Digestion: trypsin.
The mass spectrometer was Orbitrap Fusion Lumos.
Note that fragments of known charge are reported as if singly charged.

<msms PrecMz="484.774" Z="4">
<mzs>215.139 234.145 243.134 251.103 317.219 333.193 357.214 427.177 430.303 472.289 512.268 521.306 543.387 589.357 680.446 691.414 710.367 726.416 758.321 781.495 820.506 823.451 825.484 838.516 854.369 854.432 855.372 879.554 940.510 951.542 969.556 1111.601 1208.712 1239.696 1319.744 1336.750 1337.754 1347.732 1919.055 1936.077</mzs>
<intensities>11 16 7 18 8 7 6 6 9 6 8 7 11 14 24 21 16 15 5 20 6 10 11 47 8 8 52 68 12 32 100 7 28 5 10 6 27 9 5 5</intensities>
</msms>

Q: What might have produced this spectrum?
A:
1. KLDDKPSLVDVHLLESK: confident

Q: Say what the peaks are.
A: y2 (234.15), y5 (589.36), y6 (726.42), y7 (825.48), y8 (940.51), y11 (1239.70), y12 (1336.75), b3 (357.21), b10 (1111.60), b12 (1347.73), p (1936.08)